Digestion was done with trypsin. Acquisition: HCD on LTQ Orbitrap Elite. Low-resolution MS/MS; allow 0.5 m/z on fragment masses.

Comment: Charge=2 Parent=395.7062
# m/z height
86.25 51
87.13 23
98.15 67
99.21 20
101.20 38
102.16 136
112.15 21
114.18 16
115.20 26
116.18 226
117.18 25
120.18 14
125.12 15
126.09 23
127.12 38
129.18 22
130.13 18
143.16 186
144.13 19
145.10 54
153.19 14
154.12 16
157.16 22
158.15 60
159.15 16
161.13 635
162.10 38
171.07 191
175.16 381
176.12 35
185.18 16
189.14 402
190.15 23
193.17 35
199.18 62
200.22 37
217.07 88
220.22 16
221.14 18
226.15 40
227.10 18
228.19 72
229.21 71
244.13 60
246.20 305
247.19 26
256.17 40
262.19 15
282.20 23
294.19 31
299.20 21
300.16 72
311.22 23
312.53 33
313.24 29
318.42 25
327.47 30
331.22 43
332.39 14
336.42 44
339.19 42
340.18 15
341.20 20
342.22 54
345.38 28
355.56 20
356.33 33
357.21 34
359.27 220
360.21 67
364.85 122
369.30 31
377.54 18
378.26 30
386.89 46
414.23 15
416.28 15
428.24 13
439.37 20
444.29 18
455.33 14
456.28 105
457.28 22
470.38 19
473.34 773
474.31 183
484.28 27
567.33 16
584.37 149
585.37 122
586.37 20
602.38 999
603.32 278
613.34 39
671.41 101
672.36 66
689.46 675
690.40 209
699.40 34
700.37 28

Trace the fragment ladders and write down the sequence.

The precursor ion (m/z 395.7062, charge 2+) has a neutral mass of 789.398 Da.

The y ions, taken from the C-terminus, build up from water plus a proton (19.018):
y1 175.16: +156.14 = R
y2 246.20: +71.04 = A
y3 359.27: +113.07 = L/I
y4 473.34: +114.07 = N
y5 602.38: +129.04 = E
y6 689.46: +87.08 = S
Remaining mass between the last y ion and MH+: 100.95 = T

The peptide in the match is TSENLAR, at 789.398 Da by calculation. The masses do not tell L from I, so that choice is not read from the ladders.

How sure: 95%
Peaks accounted for: y1-H2O 157.16 | y1-NH3 158.15 | a2 161.13 | b2-H2O 171.07 | y1 175.16 | b2 189.14 | y2-H2O 228.19 | y2 246.20 | b3-H2O 300.16 | y3-NH3 342.22 | y3 359.27 | y3 iso1 360.21 | y4-NH3 456.28 | y4-NH3 iso1 457.28 | y4 473.34 | y4 iso1 474.31 | y5-H2O 584.37 | y5 602.38 | y5 iso1 603.32 | y6-H2O 671.41 | y6 689.46 | y6 iso1 690.40